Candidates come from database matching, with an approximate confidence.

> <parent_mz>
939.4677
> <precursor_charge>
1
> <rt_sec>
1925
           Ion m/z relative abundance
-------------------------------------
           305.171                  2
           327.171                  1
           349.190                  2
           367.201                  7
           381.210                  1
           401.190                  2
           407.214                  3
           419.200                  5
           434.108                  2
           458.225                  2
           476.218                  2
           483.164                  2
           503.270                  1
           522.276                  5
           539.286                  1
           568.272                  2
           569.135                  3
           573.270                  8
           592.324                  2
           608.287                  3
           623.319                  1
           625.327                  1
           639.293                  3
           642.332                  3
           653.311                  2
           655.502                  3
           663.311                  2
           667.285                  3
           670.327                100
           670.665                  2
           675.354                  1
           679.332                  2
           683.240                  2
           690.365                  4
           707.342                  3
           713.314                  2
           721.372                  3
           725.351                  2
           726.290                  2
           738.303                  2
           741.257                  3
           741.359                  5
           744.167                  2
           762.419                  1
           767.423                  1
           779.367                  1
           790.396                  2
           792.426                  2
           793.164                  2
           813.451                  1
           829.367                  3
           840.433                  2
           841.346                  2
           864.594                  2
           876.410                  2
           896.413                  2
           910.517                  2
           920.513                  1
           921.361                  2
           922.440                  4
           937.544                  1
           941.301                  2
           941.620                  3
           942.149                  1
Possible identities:
1) TPAPPGPATM - secure
Theoretical neutral mass: 938.4532 Da
Error: +7.7 ppm
Source protein: Non-POU domain-containing octamer-binding protein (NONO, Q15233)
Explained peaks: 327.171 int GPAT; 349.190 int PPGP; 367.201 b4; 401.190 y4-H2O; 419.200 y4; 476.218 y5; 503.270 b6-H2O; 573.270 y6; 670.327 y7; 741.359 y8; 762.419 a9; 790.396 b9; 922.440 p-NH3

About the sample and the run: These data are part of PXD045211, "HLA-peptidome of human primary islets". Sample: Homo sapiens. Conditions of this sample: material: pancreatic islets; clinical group: non-diabetic donor; treatment: none (untreated); extract: HLA class I-bound peptides (W6/32 immunoprecipitation). Take into account that no protease digestion was applied to these peptides. The measurements were made on timsTOF SCP.